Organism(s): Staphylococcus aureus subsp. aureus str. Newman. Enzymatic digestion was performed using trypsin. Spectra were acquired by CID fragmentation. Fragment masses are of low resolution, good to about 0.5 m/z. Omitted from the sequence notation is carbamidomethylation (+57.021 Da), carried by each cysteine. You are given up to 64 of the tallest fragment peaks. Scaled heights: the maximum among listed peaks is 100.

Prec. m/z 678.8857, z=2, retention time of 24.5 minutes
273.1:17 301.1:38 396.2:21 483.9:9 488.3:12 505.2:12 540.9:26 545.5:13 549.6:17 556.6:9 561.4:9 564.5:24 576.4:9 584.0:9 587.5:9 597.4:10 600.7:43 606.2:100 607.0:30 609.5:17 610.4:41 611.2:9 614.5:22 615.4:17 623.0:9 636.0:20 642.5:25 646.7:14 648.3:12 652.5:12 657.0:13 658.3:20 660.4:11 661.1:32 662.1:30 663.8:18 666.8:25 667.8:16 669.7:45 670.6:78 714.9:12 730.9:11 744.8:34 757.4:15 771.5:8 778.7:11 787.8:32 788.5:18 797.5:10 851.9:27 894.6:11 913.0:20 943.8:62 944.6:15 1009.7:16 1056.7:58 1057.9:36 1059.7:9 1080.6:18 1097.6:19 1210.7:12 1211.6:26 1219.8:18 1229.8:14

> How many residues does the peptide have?
11 residues long.

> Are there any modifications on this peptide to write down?
Nope.

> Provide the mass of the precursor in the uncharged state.
The value is 1355.757 Da, the product of (m/z − 1.00728) and 2.

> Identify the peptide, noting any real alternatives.
HYINNKVEVIK
Probability correct: 99%
Other possibilities: none found

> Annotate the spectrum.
[(606.2, "b10++"), (943.8, "y8"), (1056.7, "y9"), (669.7, "precursor-H2O++"), (610.4, "y10++"), (301.1, "b2"), (1057.9, "y9 isotope"), (642.5, "b5"), (396.2, "b3-H2O"), (1097.6, "b9"), (1080.6, "b9-NH3"), (1219.8, "y10"), (273.1, "a2"), (488.3, "y4"), (1210.7, "b10"), (587.5, "y5")]